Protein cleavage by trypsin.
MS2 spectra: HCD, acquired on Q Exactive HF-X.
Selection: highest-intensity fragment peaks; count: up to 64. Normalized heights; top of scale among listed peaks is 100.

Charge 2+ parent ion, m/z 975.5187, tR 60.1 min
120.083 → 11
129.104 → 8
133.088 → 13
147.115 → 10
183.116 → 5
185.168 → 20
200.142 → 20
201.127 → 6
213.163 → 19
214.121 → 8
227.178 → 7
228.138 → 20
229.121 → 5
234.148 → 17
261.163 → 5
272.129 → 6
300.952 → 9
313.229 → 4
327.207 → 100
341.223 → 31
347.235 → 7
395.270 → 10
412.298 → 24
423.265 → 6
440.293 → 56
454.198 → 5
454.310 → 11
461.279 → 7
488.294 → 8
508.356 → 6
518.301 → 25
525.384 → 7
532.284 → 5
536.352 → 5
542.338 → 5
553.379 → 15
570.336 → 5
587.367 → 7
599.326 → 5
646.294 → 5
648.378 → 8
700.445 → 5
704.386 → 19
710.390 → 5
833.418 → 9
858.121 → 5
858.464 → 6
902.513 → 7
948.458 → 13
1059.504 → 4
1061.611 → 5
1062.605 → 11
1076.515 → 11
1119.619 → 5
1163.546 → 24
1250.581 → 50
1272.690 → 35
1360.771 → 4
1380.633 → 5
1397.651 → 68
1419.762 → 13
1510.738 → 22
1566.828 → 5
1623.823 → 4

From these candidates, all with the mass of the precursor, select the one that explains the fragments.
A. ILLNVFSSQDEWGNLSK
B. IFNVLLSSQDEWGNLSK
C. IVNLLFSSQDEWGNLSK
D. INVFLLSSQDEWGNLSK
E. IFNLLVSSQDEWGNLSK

Answer: C, IVNLLFSSQDEWGNLSK. Totals of matched b and y ions: 16 for A, 14 for B, 18 for C, 16 for D and 14 for E.

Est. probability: 99%
Fragment matches: y1+ (147.115) | y2+ (234.148) | y3+ (347.235) | y4+ (461.279) | y5+ (518.301) | y6+ (704.386) | y8+ (948.458) | y9+ (1076.515) | y10+ (1163.546) | y11+ (1250.581) | y12+ (1397.651) | y13+ (1510.738) | y14+ (1623.823) | b2+ (213.163) | b3+ (327.207) | b4+ (440.293) | b5+ (553.379) | b6+ (700.445) | y1-H2O+ (129.104) | y12-NH3+ (1380.633) | b4-NH3+ (423.265) | b5-NH3+ (536.352) | a2+ (185.168) | a4+ (412.298) | a5+ (525.384) | internal LS-H2O (183.116) | internal NL-CO (200.142) | internal LS (201.127) | internal VN (214.121) | internal LL (227.178) | internal NL (228.138) | internal LF (261.163) | internal NLL (341.223) | internal NLLF (488.294) | F immonium (120.083)
Another precursor seems to contribute: EAALFFPSGTMAQQIALR, charge 2, m/z 976.02; its peaks: b3+ (272.129) | b5+ (532.284) | y12+ (1272.690) | y13+ (1419.762) | y14+ (1566.828)